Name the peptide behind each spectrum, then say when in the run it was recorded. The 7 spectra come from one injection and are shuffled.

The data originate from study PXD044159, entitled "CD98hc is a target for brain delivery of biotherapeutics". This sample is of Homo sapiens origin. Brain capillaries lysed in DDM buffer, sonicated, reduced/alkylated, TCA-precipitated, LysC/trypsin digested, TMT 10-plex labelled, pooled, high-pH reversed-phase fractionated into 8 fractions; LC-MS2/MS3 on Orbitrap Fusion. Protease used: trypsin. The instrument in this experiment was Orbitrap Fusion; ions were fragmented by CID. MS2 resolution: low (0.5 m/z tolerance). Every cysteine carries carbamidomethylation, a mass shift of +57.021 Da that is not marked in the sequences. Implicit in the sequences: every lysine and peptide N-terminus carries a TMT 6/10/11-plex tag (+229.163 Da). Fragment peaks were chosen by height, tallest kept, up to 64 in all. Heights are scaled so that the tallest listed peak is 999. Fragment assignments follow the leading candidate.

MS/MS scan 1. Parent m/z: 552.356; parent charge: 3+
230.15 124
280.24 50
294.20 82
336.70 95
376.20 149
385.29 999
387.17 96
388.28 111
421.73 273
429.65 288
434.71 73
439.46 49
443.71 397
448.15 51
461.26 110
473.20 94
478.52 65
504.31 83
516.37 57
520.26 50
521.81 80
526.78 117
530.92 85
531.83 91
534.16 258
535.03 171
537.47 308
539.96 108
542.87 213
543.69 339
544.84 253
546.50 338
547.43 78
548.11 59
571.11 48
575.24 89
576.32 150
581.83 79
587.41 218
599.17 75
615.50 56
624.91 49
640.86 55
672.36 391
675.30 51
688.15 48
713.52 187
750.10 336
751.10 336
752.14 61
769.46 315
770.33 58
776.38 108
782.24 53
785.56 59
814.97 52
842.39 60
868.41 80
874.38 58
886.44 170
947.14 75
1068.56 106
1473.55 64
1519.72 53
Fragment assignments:
376.20  y1
504.31  y2
575.24  y3
672.36  y4
336.70  y4++
769.46  y5
385.29  y5++
1068.56  y8
587.41  b1
294.20  b1++
785.56  b3
886.44  b4
443.71  b4++
576.32  b7++
640.86  b8++
868.41  b4-H2O
434.71  b4-H2O++
531.83  b6-H2O++
546.50  p-H2O+++
770.33  y5 isotope
Proposed sequence: KPTTPPAQK
Estimated probability: 99%
Competing matches: none in contention
Eluted at 27.3 min

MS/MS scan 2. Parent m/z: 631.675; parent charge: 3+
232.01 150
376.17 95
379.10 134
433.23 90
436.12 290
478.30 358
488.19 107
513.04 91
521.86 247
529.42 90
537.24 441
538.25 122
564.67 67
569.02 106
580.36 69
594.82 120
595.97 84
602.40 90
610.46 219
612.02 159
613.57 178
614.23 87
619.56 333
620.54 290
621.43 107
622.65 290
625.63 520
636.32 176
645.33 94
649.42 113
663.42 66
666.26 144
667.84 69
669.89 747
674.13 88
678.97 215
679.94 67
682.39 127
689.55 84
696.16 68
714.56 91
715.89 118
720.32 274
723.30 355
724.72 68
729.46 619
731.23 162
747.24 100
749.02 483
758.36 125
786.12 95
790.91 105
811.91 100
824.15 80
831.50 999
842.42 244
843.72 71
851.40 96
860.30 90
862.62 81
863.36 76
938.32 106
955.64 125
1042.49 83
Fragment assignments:
232.01  y2
379.10  y3
436.12  y4
537.24  y5
636.32  y6
723.30  y7
851.40  y8
938.32  y9
842.42  b5
478.30  b6++
1042.49  b7
521.86  b7++
678.97  b10++
729.46  b11++
758.36  b12++
831.50  b13++
669.89  b10-H2O++
720.32  b11-H2O++
749.02  b12-H2O++
625.63  p-H2O+++
538.25  y5 isotope
Proposed sequence: LPCLEISQSVTGFGR
Estimated probability: 99%
Competing matches: none in contention
Eluted at 149.1 min

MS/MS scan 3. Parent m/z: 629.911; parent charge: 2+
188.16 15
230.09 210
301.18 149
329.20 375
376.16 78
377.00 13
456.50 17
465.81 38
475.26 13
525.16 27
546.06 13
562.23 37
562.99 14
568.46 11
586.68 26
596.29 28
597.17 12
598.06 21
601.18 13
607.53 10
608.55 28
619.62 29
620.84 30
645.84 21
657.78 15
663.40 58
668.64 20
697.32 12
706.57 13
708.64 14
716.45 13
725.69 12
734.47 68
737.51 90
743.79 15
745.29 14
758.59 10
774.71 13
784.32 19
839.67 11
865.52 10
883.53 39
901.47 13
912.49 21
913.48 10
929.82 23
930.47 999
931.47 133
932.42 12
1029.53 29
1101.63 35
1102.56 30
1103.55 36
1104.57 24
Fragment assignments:
376.16  y1
562.23  y3
663.40  y4
734.47  y5
930.47  y7
465.81  y7++
329.20  b1
525.16  b3
596.29  b4
883.53  b7
912.49  y7-H2O
301.18  a1
620.84  p-H2O++
377.00  y1 isotope
597.17  b4 isotope
931.47  y7 isotope
Proposed sequence: VPVATSVK
Estimated probability: 99%
Competing matches: none in contention
Eluted at 68.7 min

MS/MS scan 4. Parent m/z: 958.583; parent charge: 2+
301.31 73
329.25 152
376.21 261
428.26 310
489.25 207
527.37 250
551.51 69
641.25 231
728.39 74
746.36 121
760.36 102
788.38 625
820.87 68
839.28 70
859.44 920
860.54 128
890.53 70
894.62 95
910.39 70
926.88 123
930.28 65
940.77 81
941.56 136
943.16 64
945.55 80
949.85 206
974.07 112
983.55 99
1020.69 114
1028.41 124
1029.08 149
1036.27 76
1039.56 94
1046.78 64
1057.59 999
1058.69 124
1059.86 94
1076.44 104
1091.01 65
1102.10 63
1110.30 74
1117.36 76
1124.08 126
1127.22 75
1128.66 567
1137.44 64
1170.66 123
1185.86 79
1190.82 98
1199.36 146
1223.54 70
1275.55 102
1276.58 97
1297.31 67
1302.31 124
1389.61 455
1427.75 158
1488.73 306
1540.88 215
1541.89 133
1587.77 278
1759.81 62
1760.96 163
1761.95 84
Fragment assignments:
376.21  y1
489.25  y2
746.36  y4
1057.59  y7
1128.66  y8
1275.55  y9
1389.61  y10
1488.73  y11
1587.77  y12
329.25  b1
428.26  b2
527.37  b3
641.25  b4
788.38  b5
1170.66  b9
1427.75  b11
1540.88  b12
728.39  y4-H2O
301.31  a1
760.36  a5
859.44  y5 or b6
1039.56  b8-H2O or y7-H2O
949.85  p-H2O++
1058.69  y7 isotope
1276.58  y9 isotope
1541.89  b12 isotope
Proposed sequence: VVVNFAPTIQEIK
Estimated probability: 99%
Competing matches: none in contention
Eluted at 153.1 min

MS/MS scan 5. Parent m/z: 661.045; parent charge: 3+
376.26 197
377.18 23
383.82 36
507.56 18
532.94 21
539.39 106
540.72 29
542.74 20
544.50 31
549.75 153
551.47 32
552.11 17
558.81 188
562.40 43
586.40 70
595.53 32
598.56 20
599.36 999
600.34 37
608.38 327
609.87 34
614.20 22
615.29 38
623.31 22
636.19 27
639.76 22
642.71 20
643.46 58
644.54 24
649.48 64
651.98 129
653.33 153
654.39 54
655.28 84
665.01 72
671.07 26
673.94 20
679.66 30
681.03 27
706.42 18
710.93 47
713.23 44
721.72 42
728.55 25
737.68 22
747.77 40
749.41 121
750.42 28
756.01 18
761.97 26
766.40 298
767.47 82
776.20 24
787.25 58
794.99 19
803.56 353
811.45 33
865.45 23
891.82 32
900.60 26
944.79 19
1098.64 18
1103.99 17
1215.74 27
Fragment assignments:
376.26  y1
539.39  y2
653.33  y3
766.40  y4
865.45  y5
900.60  b6
558.81  b8++
1215.74  b9
608.38  b9++
665.01  b10++
803.56  b12++
749.41  y4-NH3
549.75  b8-H2O++
599.36  b9-H2O++
655.28  p-H2O+++
377.18  y1 isotope
750.42  y4-NH3 isotope
767.47  y4 isotope
Proposed sequence: QMNAIIDTVINYK
Estimated probability: 99%
Competing matches: none in contention
Eluted at 169.7 min

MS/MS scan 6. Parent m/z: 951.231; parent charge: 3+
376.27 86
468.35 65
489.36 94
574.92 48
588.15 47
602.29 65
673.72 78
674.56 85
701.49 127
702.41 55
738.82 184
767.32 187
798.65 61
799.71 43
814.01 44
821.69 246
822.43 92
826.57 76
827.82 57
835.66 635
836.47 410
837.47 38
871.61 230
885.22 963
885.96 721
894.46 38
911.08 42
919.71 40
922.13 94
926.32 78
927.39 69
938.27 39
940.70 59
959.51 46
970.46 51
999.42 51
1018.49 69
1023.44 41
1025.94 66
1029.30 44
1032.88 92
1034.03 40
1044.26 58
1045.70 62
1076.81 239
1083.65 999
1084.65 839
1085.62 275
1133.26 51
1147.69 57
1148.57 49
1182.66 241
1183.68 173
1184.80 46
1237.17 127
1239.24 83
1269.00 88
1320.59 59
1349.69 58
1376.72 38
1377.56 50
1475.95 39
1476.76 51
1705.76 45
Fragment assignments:
376.27  y1
489.36  y2
701.49  y4
1083.65  y8
1376.72  y11
959.51  y16++
468.35  b7++
1147.69  b9
1475.95  b12
738.82  b12++
767.32  b13++
835.66  b14++
885.22  b15++
1182.66  y9 or b21++
702.41  y4 isotope
1084.65  y8 isotope
1148.57  b9 isotope
Proposed sequence: SGLTPLHLVAQEGHVPVADVLIK
Estimated probability: 99%
Competing matches: none in contention
Eluted at 151.0 min

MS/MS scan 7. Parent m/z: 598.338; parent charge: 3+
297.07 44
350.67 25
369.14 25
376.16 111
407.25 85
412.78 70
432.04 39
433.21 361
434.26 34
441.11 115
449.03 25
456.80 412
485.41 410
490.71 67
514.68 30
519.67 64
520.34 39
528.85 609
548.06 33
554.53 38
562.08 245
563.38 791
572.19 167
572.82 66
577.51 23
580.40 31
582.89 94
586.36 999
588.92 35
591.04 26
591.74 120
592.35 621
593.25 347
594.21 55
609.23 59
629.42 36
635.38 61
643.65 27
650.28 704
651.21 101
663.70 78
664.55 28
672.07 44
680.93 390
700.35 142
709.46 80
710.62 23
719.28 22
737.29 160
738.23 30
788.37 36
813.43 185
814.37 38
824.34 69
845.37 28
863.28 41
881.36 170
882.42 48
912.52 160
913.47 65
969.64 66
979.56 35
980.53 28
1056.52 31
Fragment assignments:
376.16  y1
433.21  y2
593.25  y3
297.07  y3++
650.28  y4
737.29  y5
369.14  y5++
824.34  y6
881.36  y7
441.11  y7++
490.71  y8++
582.89  y10++
629.42  b4
700.35  b5
813.43  b6
407.25  b6++
912.52  b7
456.80  b7++
969.64  b8
485.41  b8++
1056.52  b9
528.85  b9++
572.19  b10++
680.93  b12++
709.46  b13++
719.28  y5-H2O
563.38  b10-H2O++
591.74  b11-H2O++
592.35  p-H2O+++
434.26  y2 isotope
594.21  y3 isotope
651.21  y4 isotope
738.23  y5 isotope
814.37  b6 isotope
882.42  y7 isotope
913.47  b7 isotope
Proposed sequence: GQTLALVGSSGCGK
Estimated probability: 99%
Competing matches: none in contention
Eluted at 78.4 min